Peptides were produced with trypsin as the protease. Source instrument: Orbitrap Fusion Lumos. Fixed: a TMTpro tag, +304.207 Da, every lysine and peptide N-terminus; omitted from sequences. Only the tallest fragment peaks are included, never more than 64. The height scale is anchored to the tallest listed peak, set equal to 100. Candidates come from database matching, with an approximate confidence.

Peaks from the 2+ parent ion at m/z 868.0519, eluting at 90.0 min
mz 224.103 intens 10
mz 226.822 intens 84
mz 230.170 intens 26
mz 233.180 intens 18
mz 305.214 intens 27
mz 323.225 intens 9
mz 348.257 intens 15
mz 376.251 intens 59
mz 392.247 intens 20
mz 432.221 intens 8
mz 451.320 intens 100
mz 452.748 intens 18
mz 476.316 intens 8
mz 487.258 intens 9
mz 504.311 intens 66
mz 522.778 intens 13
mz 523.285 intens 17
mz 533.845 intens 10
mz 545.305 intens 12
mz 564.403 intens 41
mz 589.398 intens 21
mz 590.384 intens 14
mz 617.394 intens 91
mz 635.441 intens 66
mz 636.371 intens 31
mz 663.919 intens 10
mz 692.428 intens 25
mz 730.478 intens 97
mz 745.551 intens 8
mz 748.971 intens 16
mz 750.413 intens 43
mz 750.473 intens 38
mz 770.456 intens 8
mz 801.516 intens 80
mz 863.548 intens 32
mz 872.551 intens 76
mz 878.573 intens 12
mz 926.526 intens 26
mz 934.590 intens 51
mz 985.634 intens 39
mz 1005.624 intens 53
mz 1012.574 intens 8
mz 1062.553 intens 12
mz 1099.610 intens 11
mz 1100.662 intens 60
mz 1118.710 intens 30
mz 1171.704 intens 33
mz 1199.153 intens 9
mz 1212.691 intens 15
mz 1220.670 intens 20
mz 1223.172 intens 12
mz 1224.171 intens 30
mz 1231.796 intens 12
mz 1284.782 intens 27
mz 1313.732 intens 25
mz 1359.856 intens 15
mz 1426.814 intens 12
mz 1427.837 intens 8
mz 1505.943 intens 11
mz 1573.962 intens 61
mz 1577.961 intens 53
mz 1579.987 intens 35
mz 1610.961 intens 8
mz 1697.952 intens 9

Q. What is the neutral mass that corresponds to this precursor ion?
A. (m/z − 1.00728) × 2 = 1734.089 Da.

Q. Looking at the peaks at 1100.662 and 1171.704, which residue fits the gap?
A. The match is alanine (A): gap 71.042, residue mass 71.037.

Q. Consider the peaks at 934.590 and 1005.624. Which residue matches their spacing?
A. The separation is 71.034, consistent with alanine (A) at residue mass 71.037.

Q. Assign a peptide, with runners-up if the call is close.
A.
  AQLLAAIDALK (secure, 99%)

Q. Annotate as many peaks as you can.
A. whole tag = 305.214 | a1 = 348.257 | b1 = 376.251 | y1 = 451.320 | a2 = 476.316 | b2 = 504.311 | y2 = 564.403 | a3 = 589.398 | b3 = 617.394 | y3 = 635.441 | b4 = 730.478 | y4 = 750.473 | b5 = 801.516 | y5 = 863.548 | b6 = 872.551 | y6 = 934.590 | b7 = 985.634 | y7 = 1005.624 | b8 = 1100.662 | y8 = 1118.710 | b9 = 1171.704 | y9 = 1231.796 | b10 = 1284.782 | y10 = 1359.856

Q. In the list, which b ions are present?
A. b1, b2, b3, b4, b5, b6, b7, b8, b9 and b10.

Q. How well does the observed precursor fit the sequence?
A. The error is -0.5 ppm relative to the theoretical m/z of 868.0523.